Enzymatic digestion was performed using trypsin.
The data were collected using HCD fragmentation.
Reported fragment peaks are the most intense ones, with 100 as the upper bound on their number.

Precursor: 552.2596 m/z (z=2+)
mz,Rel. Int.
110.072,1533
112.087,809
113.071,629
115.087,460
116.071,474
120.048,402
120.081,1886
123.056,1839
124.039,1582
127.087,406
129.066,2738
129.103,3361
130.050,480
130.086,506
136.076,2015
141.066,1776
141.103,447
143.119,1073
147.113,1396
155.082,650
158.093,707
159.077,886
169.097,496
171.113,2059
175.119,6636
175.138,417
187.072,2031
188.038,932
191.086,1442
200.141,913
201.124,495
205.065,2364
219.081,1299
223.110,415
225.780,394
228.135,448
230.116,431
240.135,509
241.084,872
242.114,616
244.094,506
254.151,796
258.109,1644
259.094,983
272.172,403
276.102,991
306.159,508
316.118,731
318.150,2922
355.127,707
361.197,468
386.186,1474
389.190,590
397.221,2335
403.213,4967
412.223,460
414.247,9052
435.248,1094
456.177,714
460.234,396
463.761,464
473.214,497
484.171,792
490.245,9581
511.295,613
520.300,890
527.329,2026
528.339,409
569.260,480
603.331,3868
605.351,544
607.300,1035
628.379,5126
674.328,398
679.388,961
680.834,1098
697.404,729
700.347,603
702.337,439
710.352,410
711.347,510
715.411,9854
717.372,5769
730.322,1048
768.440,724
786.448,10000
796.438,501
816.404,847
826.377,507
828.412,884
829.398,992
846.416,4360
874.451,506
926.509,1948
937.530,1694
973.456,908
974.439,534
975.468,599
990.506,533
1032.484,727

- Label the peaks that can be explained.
  * 490.245 = y(4)
* 175.119 = y(1)
* 717.372 = y(6)
* 403.213 = y(3)
* 846.416 = y(7)
* 603.331 = y(5)
* 129.066 = b(2)
* 258.109 = b(3)
* 386.186 = y(3)-NH3
* 828.412 = y(7)-H2O
* 112.087 = R-NH3 immonium
* 484.171 = b(5)-NH3
* 1032.484 = y(9)
* 158.093 = y(1)-NH3
* 700.347 = y(6)-NH3
* 306.159 = y(2)
* 473.214 = y(4)-NH3
* 412.223 = NLSP internal
* 230.116 = a(3)

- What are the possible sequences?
  AGEENLSPMR, 99%
Probably co-isolated: LGM[+15.9949]ASTIPAAR (2+, m/z 552.30): b(2) 171.113, b(3) 318.150, y(4) 414.247, y(5) 527.329, y(6) 628.379, y(7) 715.411, y(8) 786.448, y(10) 990.506